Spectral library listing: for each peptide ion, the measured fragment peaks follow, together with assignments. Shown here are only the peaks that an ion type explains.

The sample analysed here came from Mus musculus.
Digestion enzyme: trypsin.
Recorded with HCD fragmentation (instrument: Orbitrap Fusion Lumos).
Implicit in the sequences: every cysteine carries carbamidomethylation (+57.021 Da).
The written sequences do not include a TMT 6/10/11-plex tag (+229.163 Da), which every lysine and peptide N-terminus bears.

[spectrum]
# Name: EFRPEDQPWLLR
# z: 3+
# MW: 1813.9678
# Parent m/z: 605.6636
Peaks
  120.081 : 253 (imm(F))
  158.092 : 79 (y_1-NH3)
  159.092 : 70 (imm(W))
  175.119 : 527 (y_1)
  199.108 : 71 (internal PE-CO)
  226.119 : 55 (internal QP)
  227.103 : 86 (internal PE)
  230.170 : 326 (intact tag)
  256.144 : 56 (internal PW-CO)
  271.177 : 105 (y_2-NH3)
  284.139 : 128 (internal PW)
  288.204 : 45 (y_2)
  304.177 : 45 (internal FR)
  331.218 : 88 (a_1)
  331.695 : 150 (b_3^2+)
  342.130 : 132 (internal PED)
  342.713 : 62 (y_5^2+)
  359.213 : 283 (b_1)
  371.708 : 56 (b_4-NH3^2+)
  397.224 : 61 (internal PWL)
  401.287 : 100 (y_3)
  444.743 : 124 (b_5^2+)
  470.189 : 48 (internal PEDQ)
  502.257 : 999 (b_6^2+)
  506.281 : 188 (b_2)
  557.773 : 46 (b_7-NH3^2+)
  566.286 : 722 (b_7^2+)
  587.367 : 163 (y_4)
  614.812 : 423 (b_8^2+)
  645.356 : 472 (b_3-NH3)
  646.841 : 45 (y_10-NH3^2+)
  667.392 : 46 (y_5-NH3)
  684.420 : 626 (y_5)
  707.852 : 488 (b_9^2+)
  728.889 : 231 (y_11^2+)
  764.394 : 278 (b_10^2+)
  795.452 : 310 (y_6-NH3)
  812.478 : 615 (y_6)
  820.934 : 60 (b_11^2+)
  871.451 : 73 (b_5-NH3)
  910.479 : 38 (y_7-NH3)
  927.505 : 205 (y_7)
  986.479 : 108 (b_6-NH3)
  1003.506 : 168 (b_6)
  1056.554 : 43 (y_8)
  1114.538 : 84 (b_7-NH3)
  1131.564 : 136 (b_7)
  1153.601 : 515 (y_9)
  1386.698 : 49 (a_9)
  1414.703 : 47 (b_9)
Posterior probability: 0.99

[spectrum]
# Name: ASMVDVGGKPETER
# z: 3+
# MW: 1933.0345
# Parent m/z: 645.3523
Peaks
  158.092 : 38 (y_1-NH3)
  175.119 : 293 (y_1)
  227.103 : 53 (internal PE)
  230.170 : 514 (intact tag)
  231.098 : 31 (internal ET)
  273.212 : 89 (a_1)
  301.207 : 140 (b_1)
  360.245 : 36 (a_2)
  388.183 : 31 (y_3-NH3)
  388.239 : 170 (b_2)
  405.210 : 151 (y_3)
  433.175 : 31 (internal SMVD)
  472.308 : 91 (internal GGK)
  491.284 : 65 (a_3)
  494.785 : 31 (y_6^2+)
  501.271 : 32 (b_3-H2O)
  519.280 : 283 (b_3)
  523.296 : 32 (y_7^2+)
  551.807 : 107 (y_8^2+)
  571.377 : 78 (internal VGGK)
  590.353 : 47 (a_4)
  592.338 : 29 (y_9-H2O^2+)
  601.341 : 864 (y_9^2+)
  614.278 : 97 (y_5-NH3)
  618.348 : 145 (b_4)
  631.304 : 268 (y_5)
  639.348 : 57 (p-H2O^3+)
  652.376 : 366 (b_9^2+)
  658.854 : 35 (y_10^2+)
  708.387 : 43 (y_11^2+)
  733.375 : 999 (b_5)
  765.423 : 132 (b_11^2+)
  773.909 : 51 (y_12^2+)
  815.947 : 43 (b_12^2+)
  817.424 : 201 (y_13^2+)
  832.443 : 94 (b_6)
  871.457 : 32 (b_7-H2O)
  880.461 : 139 (b_13^2+)
  946.486 : 62 (b_8)
  1085.579 : 89 (y_8-NH3)
  1102.604 : 215 (y_8)
  1201.671 : 92 (y_9)
  1316.699 : 165 (y_10)
  1415.765 : 59 (y_11)
Posterior probability: 0.99

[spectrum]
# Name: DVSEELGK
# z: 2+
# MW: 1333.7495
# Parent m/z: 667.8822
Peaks
  217.082 : 34 (internal SE)
  230.170 : 996 (intact tag)
  345.197 : 864 (b_1)
  346.124 : 35 (internal SEE)
  376.276 : 361 (y_1)
  416.271 : 251 (a_2)
  433.297 : 589 (y_2)
  444.266 : 271 (b_2)
  503.302 : 65 (a_3)
  513.287 : 34 (b_3-H2O)
  531.297 : 238 (b_3)
  546.382 : 449 (y_3)
  632.345 : 168 (a_4)
  642.328 : 47 (b_4-H2O)
  657.414 : 37 (y_4-H2O)
  658.878 : 188 (p-H2O^2+)
  660.340 : 456 (b_4)
  675.424 : 290 (y_4)
  761.388 : 300 (a_5)
  771.373 : 37 (b_5-H2O)
  786.456 : 46 (y_5-H2O)
  789.382 : 999 (b_5)
  804.466 : 175 (y_5)
  873.484 : 53 (y_6-H2O)
  874.472 : 95 (y_6-NH3)
  891.498 : 589 (y_6)
  902.466 : 489 (b_6)
  959.487 : 230 (b_7)
  972.554 : 53 (y_7-H2O)
  990.566 : 492 (y_7)
Posterior probability: 0.99

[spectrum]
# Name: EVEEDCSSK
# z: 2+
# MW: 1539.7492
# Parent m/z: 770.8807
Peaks
  230.170 : 999 (intact tag)
  331.218 : 372 (a_1)
  359.213 : 774 (b_1)
  376.275 : 246 (y_1)
  430.286 : 161 (a_2)
  458.280 : 216 (b_2)
  463.308 : 283 (y_2)
  550.339 : 204 (y_3)
  559.329 : 166 (a_3)
  587.323 : 446 (b_3)
  710.370 : 712 (y_4)
  716.365 : 234 (b_4)
  761.877 : 271 (p-H2O^2+)
  825.397 : 354 (y_5)
  831.392 : 871 (b_5)
  954.438 : 354 (y_6)
  991.424 : 237 (b_6)
  1078.458 : 182 (b_7)
  1083.481 : 474 (y_7)
  1165.491 : 117 (b_8)
  1182.548 : 447 (y_8)
Posterior probability: 0.99

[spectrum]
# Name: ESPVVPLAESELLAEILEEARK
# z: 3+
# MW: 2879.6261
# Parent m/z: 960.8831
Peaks
  169.133 : 34 (internal PV-CO)
  183.149 : 57 (internal PL-CO)
  197.128 : 61 (internal PV)
  201.087 : 21 (internal AE)
  211.144 : 71 (internal PL)
  217.082 : 18 (internal ES)
  230.170 : 175 (intact tag)
  282.181 : 98 (internal PLA)
  284.161 : 48 (internal SPV)
  296.197 : 20 (internal PVV)
  302.211 : 33 (y_3^2+)
  330.166 : 18 (internal SEL)
  331.218 : 68 (a_1)
  359.213 : 165 (b_1)
  366.732 : 24 (y_4^2+)
  376.276 : 85 (y_1)
  383.229 : 35 (internal SPVV)
  411.224 : 130 (internal PLAE)
  418.250 : 64 (a_2)
  446.245 : 209 (b_2)
  498.257 : 29 (internal PLAES)
  543.298 : 29 (b_3)
  544.338 : 30 (y_7^2+)
  586.388 : 25 (y_3-NH3)
  603.415 : 74 (y_3)
  614.372 : 125 (a_4)
  627.299 : 56 (internal PLAESE)
  642.367 : 427 (b_4)
  700.920 : 34 (y_10^2+)
  713.440 : 162 (a_5)
  715.432 : 32 (y_4-NH3)
  732.458 : 60 (y_4)
  741.435 : 999 (b_5)
  757.462 : 44 (y_11^2+)
  844.474 : 40 (y_5-NH3)
  861.499 : 73 (y_5)
  865.499 : 48 (y_13^2+)
  866.001 : 59 (y_13^2+ M+1)
  923.577 : 18 (a_7)
  930.020 : 23 (y_14^2+)
  951.572 : 93 (b_7)
  955.214 : 85 (p-NH3^3+)
  957.558 : 47 (y_6-NH3)
  965.539 : 40 (y_15^2+)
  966.040 : 71 (y_15^2+ M+1)
  974.584 : 141 (y_6)
  1022.602 : 63 (b_8)
  1061.601 : 19 (y_17-H2O^2+)
  1062.103 : 44 (y_17-NH3^2+)
  1070.610 : 155 (y_17^2+)
  1087.668 : 125 (y_7)
  1120.141 : 23 (y_18^2+)
  1151.652 : 45 (b_9)
  1199.691 : 38 (y_8-NH3)
  1216.710 : 145 (y_8)
  1238.684 : 18 (b_10)
  1270.723 : 48 (y_9-NH3)
  1287.748 : 270 (y_9)
  1367.727 : 53 (b_11)
  1383.807 : 22 (y_10-NH3)
  1400.832 : 171 (y_10)
  1480.812 : 21 (b_12)
  1513.917 : 61 (y_11)
  1514.919 : 64 (y_11 M+1)
  1642.958 : 27 (y_12)
  1643.961 : 33 (y_12 M+1)
  1729.991 : 48 (y_13)
  1730.994 : 58 (y_13 M+1)
  1859.034 : 27 (y_14)
  1860.035 : 45 (y_14 M+1)
  1930.070 : 23 (y_15)
  1931.073 : 50 (y_15 M+1)
Posterior probability: 0.99

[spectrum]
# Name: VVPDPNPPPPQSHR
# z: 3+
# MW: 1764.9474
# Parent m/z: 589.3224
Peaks
  167.117 : 49 (internal PP-CO)
  175.119 : 113 (y_1)
  184.108 : 28 (internal PN-CO)
  185.092 : 20 (internal PD-CO)
  195.112 : 44 (internal PP)
  212.103 : 197 (internal PN)
  213.087 : 47 (internal PD)
  226.119 : 20 (internal PQ)
  230.170 : 268 (intact tag)
  301.243 : 122 (a_1)
  312.177 : 21 (y_2)
  312.664 : 69 (y_5^2+)
  313.151 : 19 (internal PQS)
  329.238 : 409 (b_1)
  361.191 : 255 (y_6^2+)
  399.210 : 31 (y_3)
  400.312 : 78 (a_2)
  409.717 : 180 (y_7^2+)
  428.307 : 739 (b_2)
  450.211 : 22 (internal PQSH)
  458.243 : 96 (y_8^2+)
  527.267 : 35 (y_4)
  547.261 : 50 (internal PPQSH)
  607.295 : 40 (y_5-NH3)
  624.321 : 281 (y_5)
  640.386 : 999 (b_4)
  703.362 : 30 (y_6-H2O)
  704.347 : 92 (y_6-NH3)
  721.373 : 497 (y_6)
  737.441 : 41 (b_5)
  801.403 : 76 (y_7-NH3)
  818.426 : 573 (y_7)
  823.488 : 80 (a_6)
  834.459 : 21 (b_6-NH3)
  851.482 : 249 (b_6)
  852.485 : 257 (b_6 M+1)
  898.453 : 52 (y_8-NH3)
  915.479 : 417 (y_8)
  916.482 : 481 (y_8 M+1)
Posterior probability: 0.99